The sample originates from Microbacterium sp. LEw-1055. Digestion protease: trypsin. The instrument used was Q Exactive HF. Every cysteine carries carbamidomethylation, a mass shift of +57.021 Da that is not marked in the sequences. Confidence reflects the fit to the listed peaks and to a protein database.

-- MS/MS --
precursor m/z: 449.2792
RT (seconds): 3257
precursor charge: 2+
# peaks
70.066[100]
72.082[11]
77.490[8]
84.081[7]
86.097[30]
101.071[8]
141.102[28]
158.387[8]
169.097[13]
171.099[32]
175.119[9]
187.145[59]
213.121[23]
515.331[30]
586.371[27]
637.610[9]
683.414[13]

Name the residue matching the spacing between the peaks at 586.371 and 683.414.
With a residue mass of 97.053, proline (P) matches the gap of 97.043.

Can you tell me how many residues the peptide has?
Peptide length = 9 residues.

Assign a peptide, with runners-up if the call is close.
TLPAGVALR
How sure: high

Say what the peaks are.
175.12	y1
515.33	y5
586.37	y6
683.41	y7
187.15	a2
141.10	internal PA-CO
169.10	internal PA
70.07	immonium P
72.08	immonium V
86.10	immonium L/I

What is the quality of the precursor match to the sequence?
We calculate m/z 449.2795, so the error is -0.6 ppm.

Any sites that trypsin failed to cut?
No, none.